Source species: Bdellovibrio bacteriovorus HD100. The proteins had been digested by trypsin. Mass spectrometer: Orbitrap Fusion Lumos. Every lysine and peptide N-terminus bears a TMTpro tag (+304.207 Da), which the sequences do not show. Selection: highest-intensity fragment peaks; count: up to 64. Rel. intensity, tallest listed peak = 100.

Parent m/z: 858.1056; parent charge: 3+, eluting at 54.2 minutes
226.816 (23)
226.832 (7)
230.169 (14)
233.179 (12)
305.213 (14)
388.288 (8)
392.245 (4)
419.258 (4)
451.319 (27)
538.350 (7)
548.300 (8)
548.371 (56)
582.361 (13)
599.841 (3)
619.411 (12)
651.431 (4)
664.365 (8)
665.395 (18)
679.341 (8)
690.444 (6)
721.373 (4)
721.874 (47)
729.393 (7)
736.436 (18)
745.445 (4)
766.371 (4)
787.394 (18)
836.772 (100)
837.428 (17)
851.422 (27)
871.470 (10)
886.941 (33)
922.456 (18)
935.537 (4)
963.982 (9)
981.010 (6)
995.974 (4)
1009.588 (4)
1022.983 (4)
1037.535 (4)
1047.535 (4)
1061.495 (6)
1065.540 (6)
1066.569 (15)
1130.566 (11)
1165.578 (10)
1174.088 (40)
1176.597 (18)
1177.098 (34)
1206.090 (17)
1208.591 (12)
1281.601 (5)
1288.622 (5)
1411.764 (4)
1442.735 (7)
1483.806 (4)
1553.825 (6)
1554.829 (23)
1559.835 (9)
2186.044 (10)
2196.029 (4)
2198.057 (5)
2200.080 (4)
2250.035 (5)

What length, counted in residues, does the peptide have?
Residues: 14.

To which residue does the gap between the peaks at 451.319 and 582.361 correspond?
Difference 131.042, in line with methionine (M) (residue mass 131.040).

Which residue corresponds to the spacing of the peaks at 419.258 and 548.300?
That is a gap of 129.042, so it matches glutamate (E) (residue mass 129.043).

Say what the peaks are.
451.319 y1; 582.361 y2; 729.393 y3; 871.470 y5; 1130.566 y7; 419.258 b1; 548.300 b2; 679.341 b3; 766.371 b4; 599.841 b5++; 664.365 b6++; 1442.735 b7; 721.874 b7++; 787.394 b8++; 851.422 b9++; 886.941 b10++; 922.456 b11++; 995.974 b12++; 1061.495 b13++; 665.395 y3-CH4SO; 736.436 y4-CH4SO; 1066.569 y7-CH4SO; 836.772 prec-CH4SO+++; 305.213 intact tag

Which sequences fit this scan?
* NEMSKEDMQAAM(+15.99)MK, 0.99

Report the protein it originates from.
Peptidyl-prolyl cis-trans isomerase (fkpA, Q6MK44), residues 69 to 82.

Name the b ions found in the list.
b1, b2, b3, b4, b5, b6, b7, b8, b9, b10, b11, b12 and b13.

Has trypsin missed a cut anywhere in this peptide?
1 skipped, after K5.